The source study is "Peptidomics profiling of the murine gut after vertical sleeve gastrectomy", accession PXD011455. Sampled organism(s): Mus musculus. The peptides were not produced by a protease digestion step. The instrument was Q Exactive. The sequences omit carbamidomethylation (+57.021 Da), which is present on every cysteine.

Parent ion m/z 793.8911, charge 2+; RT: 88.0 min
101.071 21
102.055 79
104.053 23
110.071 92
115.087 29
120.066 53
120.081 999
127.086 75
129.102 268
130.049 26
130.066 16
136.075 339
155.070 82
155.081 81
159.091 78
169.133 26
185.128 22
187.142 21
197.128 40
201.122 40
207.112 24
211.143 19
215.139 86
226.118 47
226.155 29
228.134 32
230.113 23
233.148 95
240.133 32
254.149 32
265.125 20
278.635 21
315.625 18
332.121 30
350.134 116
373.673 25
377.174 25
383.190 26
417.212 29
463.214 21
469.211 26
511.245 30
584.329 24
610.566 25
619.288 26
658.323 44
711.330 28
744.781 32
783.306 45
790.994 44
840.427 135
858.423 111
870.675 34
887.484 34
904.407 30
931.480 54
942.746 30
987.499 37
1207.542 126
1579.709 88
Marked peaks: y1 = 120.07 | y2 = 233.15 | b2 = 155.08 | b3 = 254.15 | b4 = 383.19 | b6 = 511.25 | b7 = 658.32 | b9 = 858.42 | b12 = 1207.54 | y1-18 = 102.06 | y2-18 = 215.14 | y6-18 = 711.33 | b9-18 = 840.43 | b10-18 = 987.50 | a2 = 127.09 | a3 = 226.16 | PV-28 internal = 169.13 | PV internal = 197.13 | TV internal = 201.12 | FSD-18 internal = 332.12 | FSD internal = 350.13 | SDFL internal = 463.21 | Imm-F = 120.08
Peptide: GPVEGAFTVFSDFLT (99%)
Mods: none | Calculated mass: 1585.7664 Da | Intensity explained: 56% | Precursor neutral mass: 1585.768 Da | Order not shown by the fragments: G1-P2, G5-A6, T8-V9, F10-D12